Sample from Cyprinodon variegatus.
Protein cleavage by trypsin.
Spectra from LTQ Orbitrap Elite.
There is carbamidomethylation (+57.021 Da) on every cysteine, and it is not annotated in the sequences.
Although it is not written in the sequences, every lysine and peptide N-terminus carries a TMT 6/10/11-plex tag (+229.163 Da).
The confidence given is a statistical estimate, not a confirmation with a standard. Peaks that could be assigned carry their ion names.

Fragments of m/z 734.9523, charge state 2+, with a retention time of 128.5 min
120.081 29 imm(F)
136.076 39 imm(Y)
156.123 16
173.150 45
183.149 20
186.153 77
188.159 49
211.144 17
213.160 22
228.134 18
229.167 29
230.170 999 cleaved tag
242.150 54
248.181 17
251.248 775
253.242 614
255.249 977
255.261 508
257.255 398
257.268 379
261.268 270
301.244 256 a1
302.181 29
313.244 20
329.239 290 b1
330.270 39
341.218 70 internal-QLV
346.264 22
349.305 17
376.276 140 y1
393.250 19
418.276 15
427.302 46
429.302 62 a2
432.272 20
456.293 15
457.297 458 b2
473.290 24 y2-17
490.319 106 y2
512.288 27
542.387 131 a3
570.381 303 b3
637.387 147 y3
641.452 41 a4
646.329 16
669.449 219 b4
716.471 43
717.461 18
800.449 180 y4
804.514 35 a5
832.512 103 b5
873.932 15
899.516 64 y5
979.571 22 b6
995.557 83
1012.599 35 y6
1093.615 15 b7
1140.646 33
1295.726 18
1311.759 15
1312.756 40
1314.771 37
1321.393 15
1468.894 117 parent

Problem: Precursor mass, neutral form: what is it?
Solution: 1467.890 Da, i.e. (m/z − 1.00728) × 2.

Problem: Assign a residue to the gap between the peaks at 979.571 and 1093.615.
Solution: Observed 114.044, residue mass 114.043, matched to asparagine (N).

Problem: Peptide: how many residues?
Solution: The peptide is 8 residues long.

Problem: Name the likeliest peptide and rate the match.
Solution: VQLVYFNK [0.99]

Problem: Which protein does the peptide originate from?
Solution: Sidoreflexin (A0A3Q2EIB6), residues 311 to 318 (other genes whose proteins hold it: 1).

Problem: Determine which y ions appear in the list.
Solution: y1, y2, y3, y4, y5 and y6.

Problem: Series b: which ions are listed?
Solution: b1, b2, b3, b4, b5, b6 and b7.